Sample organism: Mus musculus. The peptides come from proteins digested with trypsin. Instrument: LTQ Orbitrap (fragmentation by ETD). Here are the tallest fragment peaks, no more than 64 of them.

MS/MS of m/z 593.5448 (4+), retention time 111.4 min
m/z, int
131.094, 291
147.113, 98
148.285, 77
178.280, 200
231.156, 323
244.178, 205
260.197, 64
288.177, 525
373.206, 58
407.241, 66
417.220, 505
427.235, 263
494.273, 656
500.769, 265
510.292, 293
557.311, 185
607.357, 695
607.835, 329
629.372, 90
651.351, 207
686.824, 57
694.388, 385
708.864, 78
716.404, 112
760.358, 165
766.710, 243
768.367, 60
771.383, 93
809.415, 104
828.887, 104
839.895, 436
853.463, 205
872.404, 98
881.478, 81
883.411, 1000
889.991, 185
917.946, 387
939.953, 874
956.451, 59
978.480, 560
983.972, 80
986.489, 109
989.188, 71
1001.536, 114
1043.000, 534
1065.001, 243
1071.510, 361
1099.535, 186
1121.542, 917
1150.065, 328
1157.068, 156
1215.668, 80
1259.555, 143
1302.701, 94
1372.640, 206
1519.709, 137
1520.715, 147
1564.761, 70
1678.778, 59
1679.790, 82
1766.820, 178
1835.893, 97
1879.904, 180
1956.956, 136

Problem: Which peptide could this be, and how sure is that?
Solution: GRGELVSHFLTSDM[Oxidation]DSLSYLK, 0.99

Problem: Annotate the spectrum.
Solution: 883.411 c16^2 | 1121.542 c20^2 | 939.953 c17^2 | 607.357 z5 | 494.273 z4 | 978.480 z17^2 | 1043.000 z18^2 | 288.177 c3 | 417.220 c4 | 839.895 c15^2 | 694.388 z6 | 1071.510 z19^2 | 607.835 c11^2 | 231.156 c2 | 510.292 y4 | 131.094 z1 | 500.769 c9^2 | 427.235 c8^2 | 1065.001 c19^2 | 766.710 z20^3 | 651.351 c12^2 | 1372.640 z12 | 853.463 c8 | 244.178 z2 | 557.311 c10^2 | 760.358 z13^2 | 1520.715 z13+H | 1259.555 z11 | 1519.709 z13 | 1956.956 z17+H | 716.404 c7 | 809.415 z7 | 828.887 z14^2 | 147.113 y1 | 872.404 z15^2 | 629.372 c6 | 1679.790 c15+i | 708.864 c13^2 | 407.241 z3 | 260.197 y2 | 1678.778 c15 | 956.451 z8 | 686.824 z12^2

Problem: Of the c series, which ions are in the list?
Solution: c2, c3, c4, c6, c7, c8, c9, c10, c11, c12, c13, c15, c16, c17, c19 and c20.